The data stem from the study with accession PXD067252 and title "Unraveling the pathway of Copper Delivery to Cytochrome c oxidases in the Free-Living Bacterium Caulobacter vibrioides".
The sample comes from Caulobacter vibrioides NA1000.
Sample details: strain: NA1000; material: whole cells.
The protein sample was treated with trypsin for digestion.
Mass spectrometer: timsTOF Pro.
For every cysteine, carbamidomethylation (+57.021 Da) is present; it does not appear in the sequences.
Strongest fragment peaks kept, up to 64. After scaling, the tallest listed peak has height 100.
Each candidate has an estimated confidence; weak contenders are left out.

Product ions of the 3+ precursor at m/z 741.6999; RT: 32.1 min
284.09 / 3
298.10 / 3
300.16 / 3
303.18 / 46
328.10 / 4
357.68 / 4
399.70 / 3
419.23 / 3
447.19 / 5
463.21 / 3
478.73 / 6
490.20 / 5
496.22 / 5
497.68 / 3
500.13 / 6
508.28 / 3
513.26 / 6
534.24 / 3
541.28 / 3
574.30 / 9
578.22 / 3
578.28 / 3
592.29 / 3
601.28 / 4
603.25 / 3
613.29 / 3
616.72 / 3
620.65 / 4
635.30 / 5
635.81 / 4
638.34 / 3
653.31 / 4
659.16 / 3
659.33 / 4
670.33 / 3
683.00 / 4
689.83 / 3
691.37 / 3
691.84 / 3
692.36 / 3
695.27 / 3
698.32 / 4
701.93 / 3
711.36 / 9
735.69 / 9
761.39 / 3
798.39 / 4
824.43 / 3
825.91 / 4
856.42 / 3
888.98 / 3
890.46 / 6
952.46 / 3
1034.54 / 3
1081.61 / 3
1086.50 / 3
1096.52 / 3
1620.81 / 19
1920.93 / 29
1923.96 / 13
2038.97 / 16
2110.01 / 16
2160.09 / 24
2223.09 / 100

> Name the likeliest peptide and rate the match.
{"LADM[Oxidation]GVTHLALEASSHGVDQR": "almost certain, 99%"}

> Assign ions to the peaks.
{"300.16": "b3", "303.18": "y2", "399.70": "y7^2", "447.19": "b4", "478.73": "y9^2", "513.26": "b10^2", "534.24": "y10-H2O^2", "574.30": "y5", "691.84": "y13^2", "711.36": "y6", "735.69": "precursor-H2O^3", "798.39": "y7", "1620.81": "y15", "1920.93": "b19", "1923.96": "y18", "2038.97": "y19", "2110.01": "y20", "2223.09": "precursor"}

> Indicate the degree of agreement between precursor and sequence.
The computed m/z is 741.6989; the error is therefore +1.3 ppm.

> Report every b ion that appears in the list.
b3, b4, b10 and b19.

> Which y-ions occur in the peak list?
y2, y5, y6, y7, y9, y13, y15, y18, y19 and y20.